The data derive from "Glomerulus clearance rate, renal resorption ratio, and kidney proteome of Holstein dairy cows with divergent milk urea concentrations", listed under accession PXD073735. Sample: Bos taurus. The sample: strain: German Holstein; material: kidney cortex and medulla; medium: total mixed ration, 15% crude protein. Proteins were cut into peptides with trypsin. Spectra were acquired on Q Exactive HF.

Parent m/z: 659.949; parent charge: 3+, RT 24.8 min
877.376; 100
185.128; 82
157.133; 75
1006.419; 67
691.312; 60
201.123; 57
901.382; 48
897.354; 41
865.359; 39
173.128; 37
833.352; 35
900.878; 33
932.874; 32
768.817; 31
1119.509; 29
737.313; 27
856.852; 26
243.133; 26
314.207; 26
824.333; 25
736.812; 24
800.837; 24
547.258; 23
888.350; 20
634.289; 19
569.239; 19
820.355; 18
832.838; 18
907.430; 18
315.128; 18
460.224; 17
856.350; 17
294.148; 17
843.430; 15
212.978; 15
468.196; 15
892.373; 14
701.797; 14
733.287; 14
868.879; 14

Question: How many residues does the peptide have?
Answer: Residue count: 16.

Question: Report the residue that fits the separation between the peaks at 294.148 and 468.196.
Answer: It works out to 174.048, which fits cysteine (C) with propionamide (residue mass 174.046).

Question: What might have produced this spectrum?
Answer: LAEQAERYDDM[Oxidation]ATC[Propionamide]M[Oxidation]K - 0.99

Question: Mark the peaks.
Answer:
294.148 → y2
468.196 → y3
569.239 → y4
733.287 → y11²⁺
768.817 → y12²⁺
832.838 → y13²⁺
897.354 → y14²⁺
932.874 → y15²⁺
185.128 → b2
736.812 → y12-CH4SO²⁺
800.837 → y13-CH4SO²⁺
824.333 → y13-NH3²⁺
865.359 → y14-CH4SO²⁺
888.350 → y14-H2O²⁺
900.878 → y15-CH4SO²⁺
157.133 → a2
737.313 → y12-CH4SO²⁺ 13C
901.382 → y15-CH4SO²⁺ 13C